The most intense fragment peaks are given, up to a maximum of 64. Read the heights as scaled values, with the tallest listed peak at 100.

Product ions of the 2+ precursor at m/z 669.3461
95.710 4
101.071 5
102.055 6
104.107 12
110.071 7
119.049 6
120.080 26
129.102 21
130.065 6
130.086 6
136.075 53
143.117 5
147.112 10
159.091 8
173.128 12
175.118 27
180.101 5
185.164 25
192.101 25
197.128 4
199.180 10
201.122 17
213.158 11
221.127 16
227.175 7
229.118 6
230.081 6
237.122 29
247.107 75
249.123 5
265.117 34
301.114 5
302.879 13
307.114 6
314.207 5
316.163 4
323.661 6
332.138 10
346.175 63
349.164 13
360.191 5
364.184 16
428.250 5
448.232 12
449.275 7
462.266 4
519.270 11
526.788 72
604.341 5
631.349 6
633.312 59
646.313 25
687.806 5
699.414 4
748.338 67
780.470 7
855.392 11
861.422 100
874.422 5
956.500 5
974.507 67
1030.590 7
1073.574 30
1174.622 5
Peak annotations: 136.08 immonium Y | 173.13 int TV-CO | 175.12 y1 | 185.16 int VI-CO | 199.18 int IL-CO | 201.12 int TV | 213.16 int VI | 227.18 int IL | 229.12 int LD | 237.12 a2 | 247.11 b2-H2O | 265.12 b2 | 301.11 int DNA | 314.21 int TVI | 332.14 y2-NH3 | 346.18 b3-H2O | 349.16 y2 | 364.18 b3 | 448.23 y3 | 519.27 y4 | 633.31 y5 | 748.34 y6 | 861.42 y7 | 956.50 y8-H2O | 974.51 y8 | 1073.57 y9 | 1174.62 y10
Rank 1: YTVILDNAVC[Propionamide]R, 0.90
PTMs: propionamide on C10
Elemental formula: C58H96N16O18S
Calculated mass: 1336.6809 Da
Matched intensity: 67%
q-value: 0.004
Taxon: Mus musculus

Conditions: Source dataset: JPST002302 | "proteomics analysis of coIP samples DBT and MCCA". Organism: Mus musculus. Sample conditions: genotype: wild type; treatment: anti-MCCA antibody pull-down. Peptides were generated by digestion with trypsin. Fragmentation: HCD; instrument: Q Exactive.